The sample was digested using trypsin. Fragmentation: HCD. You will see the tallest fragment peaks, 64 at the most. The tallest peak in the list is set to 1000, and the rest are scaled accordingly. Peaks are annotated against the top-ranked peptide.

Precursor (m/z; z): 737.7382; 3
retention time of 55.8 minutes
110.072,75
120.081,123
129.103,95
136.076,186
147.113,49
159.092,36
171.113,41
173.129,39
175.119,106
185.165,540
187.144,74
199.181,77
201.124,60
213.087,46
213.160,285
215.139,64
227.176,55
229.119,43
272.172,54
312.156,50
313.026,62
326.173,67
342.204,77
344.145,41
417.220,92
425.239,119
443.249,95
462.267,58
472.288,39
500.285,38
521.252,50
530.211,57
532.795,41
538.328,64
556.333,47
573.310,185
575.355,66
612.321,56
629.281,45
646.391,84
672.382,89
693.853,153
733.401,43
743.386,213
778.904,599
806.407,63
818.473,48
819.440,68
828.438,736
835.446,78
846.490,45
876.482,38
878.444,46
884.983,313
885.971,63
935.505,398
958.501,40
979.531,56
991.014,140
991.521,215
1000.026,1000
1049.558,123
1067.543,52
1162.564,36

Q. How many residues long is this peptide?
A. The peptide is 20 residues long.

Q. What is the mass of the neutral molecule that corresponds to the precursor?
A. 2210.193 Da, calculated as (m/z − 1.00728) × 3.

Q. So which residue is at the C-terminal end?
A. Arginine, i.e. R.

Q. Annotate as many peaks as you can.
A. imm(Y) (136.076), internal VA (171.113), y1 (175.119), a2 (185.165), internal TL-CO (187.144), internal VE-CO (201.124), b2 (213.160), internal TL (215.139), internal VE (229.119), b3 (342.204), y4 (417.220), b4-H2O (425.239), b4 (443.249), b5-H2O (538.328), b5 (556.333), y6 (573.310), y11++ (612.321), y7 (672.382), y12++ (693.853), y13++ (743.386), y14++ (778.904), y15-H2O++ (819.440), y15++ (828.438), y8 (835.446), y16++ (884.983), y17++ (935.505), y18-H2O++ (991.014), y18-NH3++ (991.521), y18++ (1000.026), y19++ (1049.558)

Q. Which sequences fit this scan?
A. LVETLVAVYRMTYVGVGANR, 99%

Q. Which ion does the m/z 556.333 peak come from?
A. Peak m/z 556.333 -> b5: the first 5 residues (LVETL), charge 1+.

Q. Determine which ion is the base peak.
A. The signal at m/z 1000.026 is annotated y18++: the last 18 residues (ETLVAVYRMTYVGVGANR), charge 2+.

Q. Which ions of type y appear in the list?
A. y1, y4, y6, y7, y8, y11, y12, y13, y14, y15, y16, y17, y18 and y19.